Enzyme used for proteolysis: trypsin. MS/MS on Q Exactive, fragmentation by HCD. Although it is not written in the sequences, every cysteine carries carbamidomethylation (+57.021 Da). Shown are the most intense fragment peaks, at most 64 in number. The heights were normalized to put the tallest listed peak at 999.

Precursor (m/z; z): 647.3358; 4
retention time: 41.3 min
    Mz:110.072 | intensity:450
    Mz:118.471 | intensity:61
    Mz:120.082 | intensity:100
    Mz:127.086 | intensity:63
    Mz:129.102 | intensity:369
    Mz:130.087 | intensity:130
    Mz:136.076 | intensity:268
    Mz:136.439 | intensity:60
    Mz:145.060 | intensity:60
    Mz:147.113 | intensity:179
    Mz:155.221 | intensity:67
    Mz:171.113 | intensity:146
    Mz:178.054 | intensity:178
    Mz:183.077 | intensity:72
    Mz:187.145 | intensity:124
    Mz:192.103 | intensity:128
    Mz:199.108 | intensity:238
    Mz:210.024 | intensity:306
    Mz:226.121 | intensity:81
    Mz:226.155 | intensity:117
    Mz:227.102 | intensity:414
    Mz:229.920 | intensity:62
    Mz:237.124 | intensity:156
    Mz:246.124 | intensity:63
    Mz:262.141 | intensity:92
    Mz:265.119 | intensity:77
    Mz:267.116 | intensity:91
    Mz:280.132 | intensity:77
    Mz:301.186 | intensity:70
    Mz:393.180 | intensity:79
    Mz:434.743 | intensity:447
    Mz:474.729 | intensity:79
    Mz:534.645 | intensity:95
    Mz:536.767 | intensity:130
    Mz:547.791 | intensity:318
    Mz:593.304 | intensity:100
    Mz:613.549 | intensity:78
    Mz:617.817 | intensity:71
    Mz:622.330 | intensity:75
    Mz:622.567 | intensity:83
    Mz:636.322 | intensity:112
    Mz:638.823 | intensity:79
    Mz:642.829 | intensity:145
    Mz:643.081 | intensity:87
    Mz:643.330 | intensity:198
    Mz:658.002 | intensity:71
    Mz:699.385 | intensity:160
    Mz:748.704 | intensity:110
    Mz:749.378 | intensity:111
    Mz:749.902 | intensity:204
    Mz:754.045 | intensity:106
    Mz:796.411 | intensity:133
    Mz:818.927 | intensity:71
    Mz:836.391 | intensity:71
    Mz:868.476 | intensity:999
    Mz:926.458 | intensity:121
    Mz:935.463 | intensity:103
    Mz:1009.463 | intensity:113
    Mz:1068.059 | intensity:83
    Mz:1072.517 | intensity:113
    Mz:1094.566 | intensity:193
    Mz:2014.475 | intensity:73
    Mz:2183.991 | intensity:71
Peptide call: TPKDFFTNHTLVLHVARSEMDK
Estimated confidence: 0.99
Calculated mass: 2585.3060 Da | Explained intensity: 35% | Bonds covered: 12 of 21 | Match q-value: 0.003 | From protein: Protein-arginine deiminase type-4 (PADI4, Q9UM07) | Protein positions: 189-210 | Residues the ladder does not order: T1-P2, D4-H9, A16-E19
Assignments:
    Mz:110.072 | intensity:450 | ion:H immonium
    Mz:118.471 | intensity:61 | ion:n/a
    Mz:120.082 | intensity:100 | ion:F immonium
    Mz:127.086 | intensity:63 | ion:n/a
    Mz:129.102 | intensity:369 | ion:y1-H2O
    Mz:130.087 | intensity:130 | ion:y1-NH3
    Mz:136.076 | intensity:268 | ion:n/a
    Mz:136.439 | intensity:60 | ion:n/a
    Mz:145.060 | intensity:60 | ion:n/a
    Mz:147.113 | intensity:179 | ion:y1
    Mz:155.221 | intensity:67 | ion:n/a
    Mz:171.113 | intensity:146 | ion:a2
    Mz:178.054 | intensity:178 | ion:n/a
    Mz:183.077 | intensity:72 | ion:n/a
    Mz:187.145 | intensity:124 | ion:n/a
    Mz:192.103 | intensity:128 | ion:n/a
    Mz:199.108 | intensity:238 | ion:b2
    Mz:210.024 | intensity:306 | ion:n/a
    Mz:226.121 | intensity:81 | ion:n/a
    Mz:226.155 | intensity:117 | ion:n/a
    Mz:227.102 | intensity:414 | ion:n/a
    Mz:229.920 | intensity:62 | ion:n/a
    Mz:237.124 | intensity:156 | ion:n/a
    Mz:246.124 | intensity:63 | ion:n/a
    Mz:262.141 | intensity:92 | ion:y2
    Mz:265.119 | intensity:77 | ion:n/a
    Mz:267.116 | intensity:91 | ion:n/a
    Mz:280.132 | intensity:77 | ion:n/a
    Mz:301.186 | intensity:70 | ion:n/a
    Mz:393.180 | intensity:79 | ion:y3
    Mz:434.743 | intensity:447 | ion:n/a
    Mz:474.729 | intensity:79 | ion:n/a
    Mz:534.645 | intensity:95 | ion:n/a
    Mz:536.767 | intensity:130 | ion:y9^2
    Mz:547.791 | intensity:318 | ion:n/a
    Mz:593.304 | intensity:100 | ion:y10^2
    Mz:613.549 | intensity:78 | ion:n/a
    Mz:617.817 | intensity:71 | ion:n/a
    Mz:622.330 | intensity:75 | ion:n/a
    Mz:622.567 | intensity:83 | ion:n/a
    Mz:636.322 | intensity:112 | ion:n/a
    Mz:638.823 | intensity:79 | ion:n/a
    Mz:642.829 | intensity:145 | ion:y11^2
    Mz:643.081 | intensity:87 | ion:p-NH3^4
    Mz:643.330 | intensity:198 | ion:p-NH3^4 M+1
    Mz:658.002 | intensity:71 | ion:n/a
    Mz:699.385 | intensity:160 | ion:y12^2
    Mz:748.704 | intensity:110 | ion:n/a
    Mz:749.378 | intensity:111 | ion:b13-NH3^2
    Mz:749.902 | intensity:204 | ion:y13^2
    Mz:754.045 | intensity:106 | ion:y19^3
    Mz:796.411 | intensity:133 | ion:n/a
    Mz:818.927 | intensity:71 | ion:n/a
    Mz:836.391 | intensity:71 | ion:y7
    Mz:868.476 | intensity:999 | ion:n/a
    Mz:926.458 | intensity:121 | ion:n/a
    Mz:935.463 | intensity:103 | ion:y8
    Mz:1009.463 | intensity:113 | ion:n/a
    Mz:1068.059 | intensity:83 | ion:n/a
    Mz:1072.517 | intensity:113 | ion:y9
    Mz:1094.566 | intensity:193 | ion:n/a
    Mz:2014.475 | intensity:73 | ion:n/a
    Mz:2183.991 | intensity:71 | ion:n/a